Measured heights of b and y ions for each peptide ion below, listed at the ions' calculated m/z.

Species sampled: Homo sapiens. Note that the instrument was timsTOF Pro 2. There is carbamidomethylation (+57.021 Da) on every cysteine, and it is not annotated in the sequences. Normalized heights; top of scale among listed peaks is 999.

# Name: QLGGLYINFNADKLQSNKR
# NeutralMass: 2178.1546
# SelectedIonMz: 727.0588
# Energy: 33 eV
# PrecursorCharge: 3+
# m/e INTENSITY assignment
356.193 395 b4
632.340 512 b6
717.872 697 b13(2+)
717.876 495 y12(2+)
774.414 722 b14(2+)
774.418 764 y13(2+)
855.950 999 y14(2+)
873.526 227 y7
912.492 571 y15(2+)
969.513 705 y17(2+)

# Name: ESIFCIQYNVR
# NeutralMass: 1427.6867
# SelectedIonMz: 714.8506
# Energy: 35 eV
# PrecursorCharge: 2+
# m/e INTENSITY assignment
551.294 423 y4
637.265 122 b5
679.352 999 y5
750.349 377 b6
792.436 800 y6
952.467 392 y7
1099.535 367 y8
1212.619 306 y9

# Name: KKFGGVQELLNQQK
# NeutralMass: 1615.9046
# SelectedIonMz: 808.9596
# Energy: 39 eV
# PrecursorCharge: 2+
# m/e INTENSITY assignment
403.230 999 y3
404.266 433 b3
517.273 268 y4
617.377 628 b6
743.441 494 y6
745.436 196 b7
872.484 474 y7
987.562 773 b9
1000.542 309 y8
1100.646 412 b10
1213.654 453 y11
1214.689 402 b11
1342.748 422 b12
1470.806 773 b13

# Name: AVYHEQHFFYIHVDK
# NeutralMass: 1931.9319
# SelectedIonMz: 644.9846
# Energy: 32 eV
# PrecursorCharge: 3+
# m/e INTENSITY assignment
461.245 523 y7(2+)
498.267 303 y4
600.278 553 b5
661.801 571 b10(2+)
718.343 583 b11(2+)
728.336 553 b6
731.859 660 y11(2+)
774.414 392 y6
786.873 523 b12(2+)
800.389 178 y12(2+)
865.395 380 b7
881.920 999 y13(2+)
893.920 654 b14(2+)
921.483 256 y7
1068.551 178 y8

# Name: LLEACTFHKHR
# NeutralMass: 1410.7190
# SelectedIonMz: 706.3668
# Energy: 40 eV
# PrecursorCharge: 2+
# m/e INTENSITY assignment
440.273 354 y3
577.332 999 y4
724.400 342 y5
825.448 509 y6
972.461 290 b8
985.478 445 y7
1056.516 354 y8
1185.558 64 y9
1298.642 239 y10

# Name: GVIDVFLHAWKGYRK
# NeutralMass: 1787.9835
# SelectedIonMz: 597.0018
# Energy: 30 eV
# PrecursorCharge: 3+
# m/e INTENSITY assignment
385.208 550 b4
523.288 415 y8(2+)
523.299 864 y4
653.364 292 y10(2+)
702.899 640 y11(2+)
760.412 696 y12(2+)
816.954 999 y13(2+)
837.473 51 y6
908.510 342 y7
1045.569 443 y8
1158.653 202 y9
1305.721 326 y10